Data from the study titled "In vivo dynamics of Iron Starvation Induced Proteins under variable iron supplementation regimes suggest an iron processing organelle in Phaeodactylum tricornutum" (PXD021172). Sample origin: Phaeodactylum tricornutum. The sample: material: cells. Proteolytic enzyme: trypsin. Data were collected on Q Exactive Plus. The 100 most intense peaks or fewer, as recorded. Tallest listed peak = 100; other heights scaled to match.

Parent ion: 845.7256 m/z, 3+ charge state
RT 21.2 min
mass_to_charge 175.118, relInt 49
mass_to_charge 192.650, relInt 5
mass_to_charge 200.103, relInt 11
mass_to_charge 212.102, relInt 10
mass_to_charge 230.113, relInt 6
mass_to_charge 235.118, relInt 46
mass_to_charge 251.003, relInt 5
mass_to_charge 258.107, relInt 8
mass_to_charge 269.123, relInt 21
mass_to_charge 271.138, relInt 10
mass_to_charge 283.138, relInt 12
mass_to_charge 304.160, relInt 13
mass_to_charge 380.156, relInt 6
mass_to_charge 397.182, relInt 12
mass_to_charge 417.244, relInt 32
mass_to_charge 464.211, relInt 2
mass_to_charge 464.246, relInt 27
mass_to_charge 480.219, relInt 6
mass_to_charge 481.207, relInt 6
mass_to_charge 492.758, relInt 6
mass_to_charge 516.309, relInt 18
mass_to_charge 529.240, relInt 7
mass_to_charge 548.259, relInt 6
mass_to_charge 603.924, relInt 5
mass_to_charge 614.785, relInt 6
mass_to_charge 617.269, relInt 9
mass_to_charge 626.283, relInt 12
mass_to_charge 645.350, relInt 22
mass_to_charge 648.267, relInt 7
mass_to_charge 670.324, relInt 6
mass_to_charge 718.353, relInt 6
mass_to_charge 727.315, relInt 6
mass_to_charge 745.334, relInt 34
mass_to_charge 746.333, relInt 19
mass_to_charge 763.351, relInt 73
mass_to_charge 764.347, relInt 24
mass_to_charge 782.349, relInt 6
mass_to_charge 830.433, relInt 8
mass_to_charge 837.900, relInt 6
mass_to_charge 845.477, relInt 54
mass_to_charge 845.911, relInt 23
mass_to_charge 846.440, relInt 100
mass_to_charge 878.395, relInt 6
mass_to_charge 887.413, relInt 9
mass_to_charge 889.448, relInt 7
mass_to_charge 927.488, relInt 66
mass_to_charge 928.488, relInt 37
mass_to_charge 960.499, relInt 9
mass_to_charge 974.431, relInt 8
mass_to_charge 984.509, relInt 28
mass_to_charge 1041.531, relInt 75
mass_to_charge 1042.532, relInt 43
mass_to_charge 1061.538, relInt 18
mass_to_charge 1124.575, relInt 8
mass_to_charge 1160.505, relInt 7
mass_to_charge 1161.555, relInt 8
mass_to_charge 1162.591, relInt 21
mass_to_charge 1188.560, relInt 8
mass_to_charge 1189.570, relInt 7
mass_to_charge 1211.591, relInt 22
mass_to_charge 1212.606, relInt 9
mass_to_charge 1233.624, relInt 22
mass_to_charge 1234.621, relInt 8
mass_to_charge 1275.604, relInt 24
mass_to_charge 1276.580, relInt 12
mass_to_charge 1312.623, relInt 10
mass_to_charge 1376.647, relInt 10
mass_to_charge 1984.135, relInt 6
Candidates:
* HPGQQSQPNGQTSM[Oxidation]GGPGQEVLER (0.99)
Mods: oxidation on M14; Molecular formula: C102H163N35O39S; Calculated mass: 2534.1568 Da; Error: -0.7 ppm; Matched intensity: 63%; Cleavages seen: 16 of 23; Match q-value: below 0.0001; Source protein: Protein transport protein SEC23 (PTTT1_LOCUS1677, A0A8J9RYP7); Observed mass: 2534.155 Da
Annotated peaks:
175.118 → y1
212.102 → int PN
230.113 → int QT
235.118 → b2
258.107 → int QE
269.123 → int PNG
283.138 → int PGQ
304.160 → y2
397.182 → int QPNG
417.244 → y3
464.246 → y8²⁺
492.758 → y9²⁺
516.309 → y4
548.259 → b5
617.269 → b6-H2O
626.283 → int PGQQSQ
645.350 → y5
745.334 → b7-H2O
746.333 → b7-H2O+i
763.351 → b7
830.433 → y7
878.395 → y17-NH3²⁺
927.488 → y8
928.488 → y8+i
974.431 → b9
984.509 → y9
1041.531 → y10
1042.532 → y10+i
1188.560 → y11
1189.570 → y11+i
1211.591 → y12-CH4SO
1275.604 → y12
1376.647 → y13